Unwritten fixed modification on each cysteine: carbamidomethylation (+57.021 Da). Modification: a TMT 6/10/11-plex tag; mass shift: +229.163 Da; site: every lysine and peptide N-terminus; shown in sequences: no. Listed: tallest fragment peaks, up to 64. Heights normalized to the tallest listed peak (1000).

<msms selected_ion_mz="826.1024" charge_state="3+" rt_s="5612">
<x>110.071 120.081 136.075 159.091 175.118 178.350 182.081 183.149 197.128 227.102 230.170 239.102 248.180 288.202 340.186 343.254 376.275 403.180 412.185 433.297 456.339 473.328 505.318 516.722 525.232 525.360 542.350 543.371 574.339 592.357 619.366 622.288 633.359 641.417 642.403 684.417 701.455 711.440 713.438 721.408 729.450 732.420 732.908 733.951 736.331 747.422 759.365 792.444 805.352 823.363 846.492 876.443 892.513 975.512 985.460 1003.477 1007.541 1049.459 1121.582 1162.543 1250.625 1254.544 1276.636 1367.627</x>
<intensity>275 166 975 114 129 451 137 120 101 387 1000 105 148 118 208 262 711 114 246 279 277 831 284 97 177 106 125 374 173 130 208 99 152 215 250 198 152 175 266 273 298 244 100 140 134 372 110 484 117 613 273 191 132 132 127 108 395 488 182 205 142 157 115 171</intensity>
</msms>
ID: GMGM[+15.9949]NSPELLLLVENCPK
Estimated probability: 55%
Alternatives: GM[+15.9949]GMNSPELLLLVENCPK 45%
The fragments leave the site open.
Matched peaks under the best match: intact tag 230.170; internal PEL 340.186; y1 376.275; y2 473.328; b4 622.288; y3 633.359; b5 736.331; b6-CH4SO 759.365; b6-H2O 805.352; b6 823.363; y5 876.443; y6 975.512; b8-CH4SO 985.460; b8 1049.459; b9 1162.543

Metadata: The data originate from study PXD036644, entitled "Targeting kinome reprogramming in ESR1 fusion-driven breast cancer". The study covers Homo sapiens and Mus musculus. Sample details: material: patient-derived xenograft tumor; clinical group: ER-positive breast cancer; fraction: 05. Proteins were subjected to digestion with trypsin. The measurements used LTQ Orbitrap as the mass spectrometer and HCD for fragmentation.